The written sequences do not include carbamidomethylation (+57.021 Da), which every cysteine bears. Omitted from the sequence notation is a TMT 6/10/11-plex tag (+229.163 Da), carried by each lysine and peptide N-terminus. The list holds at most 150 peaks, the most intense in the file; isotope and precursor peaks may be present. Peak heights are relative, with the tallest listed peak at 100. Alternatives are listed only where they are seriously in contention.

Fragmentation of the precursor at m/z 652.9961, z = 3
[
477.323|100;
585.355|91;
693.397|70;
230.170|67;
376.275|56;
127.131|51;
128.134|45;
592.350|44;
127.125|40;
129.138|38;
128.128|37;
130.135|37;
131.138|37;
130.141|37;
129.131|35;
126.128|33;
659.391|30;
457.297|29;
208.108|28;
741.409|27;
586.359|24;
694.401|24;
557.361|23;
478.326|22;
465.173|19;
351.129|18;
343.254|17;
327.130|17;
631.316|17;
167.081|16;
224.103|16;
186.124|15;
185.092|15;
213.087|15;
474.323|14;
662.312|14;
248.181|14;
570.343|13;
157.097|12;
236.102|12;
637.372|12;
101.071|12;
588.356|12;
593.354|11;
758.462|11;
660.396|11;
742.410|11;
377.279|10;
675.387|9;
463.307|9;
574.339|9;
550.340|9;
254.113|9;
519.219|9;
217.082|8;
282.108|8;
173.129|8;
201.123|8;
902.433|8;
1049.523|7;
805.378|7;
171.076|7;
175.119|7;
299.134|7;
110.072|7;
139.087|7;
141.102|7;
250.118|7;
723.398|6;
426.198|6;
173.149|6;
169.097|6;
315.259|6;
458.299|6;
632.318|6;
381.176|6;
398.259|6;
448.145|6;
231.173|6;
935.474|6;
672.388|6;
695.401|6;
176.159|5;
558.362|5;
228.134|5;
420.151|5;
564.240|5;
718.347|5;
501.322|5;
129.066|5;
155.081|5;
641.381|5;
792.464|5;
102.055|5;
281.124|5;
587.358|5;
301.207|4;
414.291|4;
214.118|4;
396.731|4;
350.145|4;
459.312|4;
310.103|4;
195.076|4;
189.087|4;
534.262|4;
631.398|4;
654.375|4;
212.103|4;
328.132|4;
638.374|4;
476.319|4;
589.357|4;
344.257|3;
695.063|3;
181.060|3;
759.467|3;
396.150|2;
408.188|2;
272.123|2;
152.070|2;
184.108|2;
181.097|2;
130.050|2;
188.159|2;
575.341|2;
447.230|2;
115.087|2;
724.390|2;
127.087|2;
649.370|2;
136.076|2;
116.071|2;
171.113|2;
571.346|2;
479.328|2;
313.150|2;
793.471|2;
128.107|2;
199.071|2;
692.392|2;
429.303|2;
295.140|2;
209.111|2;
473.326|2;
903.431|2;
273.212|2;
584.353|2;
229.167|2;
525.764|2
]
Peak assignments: 376.28 (y1), 477.32 (y2), 592.35 (y3), 693.40 (y4), 792.46 (y5), 343.25 (b1), 457.30 (b2), 585.36 (b3), 672.39 (b4), 459.31 (y2-H2O), 574.34 (y3-H2O), 675.39 (y4-H2O), 741.41 (b5-H3PO4), 315.26 (a1), 429.30 (a2), 557.36 (a3), 173.13 (internal VT-CO), 185.09 (internal PD-CO), 186.12 (internal NV-CO), 189.09 (internal TD-CO), 199.07 (internal TD-H2O), 201.12 (internal VT), 213.09 (internal PD), 214.12 (internal NV), 217.08 (internal TD), 327.13 (internal PDN), 426.20 (internal PDNV), 101.07 (Q immonium), 230.17 (tag ion), 126.13 (reporter ion), 127.13 (reporter ion), 127.13 (reporter ion), 128.13 (reporter ion), 128.13 (reporter ion), 129.13 (reporter ion), 129.14 (reporter ion), 130.14 (reporter ion), 130.14 (reporter ion), 131.14 (reporter ion), 231.17 (tag ion M+1), 328.13 (internal PDN M+1), 344.26 (b1 M+1), 377.28 (y1 M+1), 458.30 (b2 M+1), 478.33 (y2 M+1), 479.33 (y2 M+2), 558.36 (a3 M+1), 575.34 (y3-H2O M+1), 586.36 (b3 M+1), 587.36 (b3 M+2), 593.35 (y3 M+1), 694.40 (y4 M+1), 695.40 (y4 M+2), 742.41 (b5-H3PO4 M+1), 793.47 (y5 M+1)
Leading candidate: LNQSS(ph)PDNVTDTK - confident, 98%
Mods: phosphorylation on S5; Elemental formula: C73[13C]8H136N19[15N]2O32P; Calculated mass: 1955.9607 Da; Explained intensity: 67%; Cleavages seen: 9 of 12; Source protein: Calmodulin-regulated spectrin-associated protein 2 (CAMSAP2, Q08AD1); Protein positions: 595-607; Protein's organism: Homo sapiens; Measured neutral mass: 1955.966 Da

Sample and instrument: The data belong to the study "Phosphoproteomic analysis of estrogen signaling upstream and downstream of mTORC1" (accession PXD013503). Organism of origin: Homo sapiens. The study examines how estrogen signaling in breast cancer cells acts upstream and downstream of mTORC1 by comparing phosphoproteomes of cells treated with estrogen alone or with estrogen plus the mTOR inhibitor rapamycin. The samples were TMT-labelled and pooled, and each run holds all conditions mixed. Conditions of this sample: strain: MCF-7; material: cells; mixed conditions: estrogen; estrogen plus rapamycin. Note that the instrument was Q Exactive.